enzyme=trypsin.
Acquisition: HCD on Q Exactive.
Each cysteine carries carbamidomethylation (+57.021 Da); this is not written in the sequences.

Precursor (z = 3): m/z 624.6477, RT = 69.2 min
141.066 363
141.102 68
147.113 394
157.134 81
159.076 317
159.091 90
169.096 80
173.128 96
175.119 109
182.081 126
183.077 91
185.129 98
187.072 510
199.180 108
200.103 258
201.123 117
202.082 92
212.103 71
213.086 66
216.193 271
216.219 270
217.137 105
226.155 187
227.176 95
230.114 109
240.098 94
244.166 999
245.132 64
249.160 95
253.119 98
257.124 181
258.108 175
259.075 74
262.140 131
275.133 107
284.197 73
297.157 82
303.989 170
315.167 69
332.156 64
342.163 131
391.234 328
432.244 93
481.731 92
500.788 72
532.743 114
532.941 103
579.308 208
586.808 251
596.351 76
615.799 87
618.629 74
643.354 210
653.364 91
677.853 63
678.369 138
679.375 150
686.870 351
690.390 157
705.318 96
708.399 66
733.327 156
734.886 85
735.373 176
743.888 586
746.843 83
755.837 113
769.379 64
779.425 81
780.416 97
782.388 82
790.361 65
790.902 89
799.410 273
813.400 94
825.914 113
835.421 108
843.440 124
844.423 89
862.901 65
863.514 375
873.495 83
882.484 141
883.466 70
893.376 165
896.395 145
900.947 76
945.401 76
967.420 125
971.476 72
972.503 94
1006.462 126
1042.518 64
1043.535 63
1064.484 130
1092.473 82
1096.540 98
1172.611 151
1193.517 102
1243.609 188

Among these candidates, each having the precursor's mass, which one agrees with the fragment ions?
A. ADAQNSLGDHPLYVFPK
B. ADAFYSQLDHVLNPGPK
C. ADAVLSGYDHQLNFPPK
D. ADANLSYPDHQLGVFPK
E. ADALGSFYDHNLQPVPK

A. Match counts for b and y ions: 15 for A, 6 for B, 6 for C, 7 for D and 6 for E.

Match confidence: secure
Peaks accounted for: y1 147.113; y2 244.166; y3 391.234; y5 653.364; y7 863.514; y8^2 500.788; y10 1172.611; y10^2 586.808; y11^2 643.354; y12^2 686.870; y13^2 743.888; y15^2 843.440; y16^2 900.947; b2 187.072; b3 258.108; y2-H2O 226.155; y12-H2O^2 677.853; y13-H2O^2 734.886; y13-NH3^2 735.373; y14-NH3^2 799.410; b3-H2O 240.098; a2 159.076; a3 230.114; int NSL-H2O 297.157; int NSL 315.167